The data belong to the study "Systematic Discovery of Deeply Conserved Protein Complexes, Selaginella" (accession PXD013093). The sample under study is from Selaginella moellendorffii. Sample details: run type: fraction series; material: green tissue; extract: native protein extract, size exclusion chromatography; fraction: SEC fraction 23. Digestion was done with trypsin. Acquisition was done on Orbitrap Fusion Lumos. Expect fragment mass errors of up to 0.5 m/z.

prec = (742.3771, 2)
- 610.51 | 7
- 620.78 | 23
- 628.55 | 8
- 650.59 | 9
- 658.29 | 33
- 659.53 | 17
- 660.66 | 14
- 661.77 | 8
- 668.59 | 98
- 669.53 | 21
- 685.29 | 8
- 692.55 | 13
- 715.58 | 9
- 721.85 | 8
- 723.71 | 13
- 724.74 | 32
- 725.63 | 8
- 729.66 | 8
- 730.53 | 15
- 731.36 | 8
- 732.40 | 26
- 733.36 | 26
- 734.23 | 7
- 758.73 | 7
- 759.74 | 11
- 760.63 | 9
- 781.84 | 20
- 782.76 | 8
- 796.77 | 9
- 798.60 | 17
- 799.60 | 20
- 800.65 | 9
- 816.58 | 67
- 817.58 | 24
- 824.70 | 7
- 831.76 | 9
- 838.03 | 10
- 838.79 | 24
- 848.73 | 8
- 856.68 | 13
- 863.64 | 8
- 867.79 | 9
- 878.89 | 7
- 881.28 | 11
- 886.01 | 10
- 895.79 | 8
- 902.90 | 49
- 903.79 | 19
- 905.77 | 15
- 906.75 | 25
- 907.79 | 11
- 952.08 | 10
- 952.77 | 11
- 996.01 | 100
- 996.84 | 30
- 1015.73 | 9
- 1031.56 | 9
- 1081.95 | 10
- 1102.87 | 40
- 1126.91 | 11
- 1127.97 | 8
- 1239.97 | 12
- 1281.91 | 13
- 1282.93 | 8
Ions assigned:
  668.59 y7
  799.60 y8
  856.68 y9
  628.55 b6
  685.29 b7
  816.58 b8
  1281.91 b13
  610.51 b6-H2O
  798.60 b8-H2O
  895.79 b9-H2O
  669.53 y7 13C
  800.65 y8 13C
  817.58 b8 13C
  1282.93 b13 13C
Proposed peptide: NLAESLGMPPGLTPS - probable, 90%
Modified residues: none | Elemental formula: C64H106N16O22S | Theoretical neutral mass: 1482.7388 Da | Backbone bonds with an ion: 4 of 14 | Protein: Nucleoid-associated protein (SELMODRAFT_76950, D8QSN0) | Position in protein: 97-111 | Taxon: Selaginella moellendorffii | Precursor neutral mass: 1482.740 Da | Order not shown by the fragments: N1-L6, P9-T13, P14-S15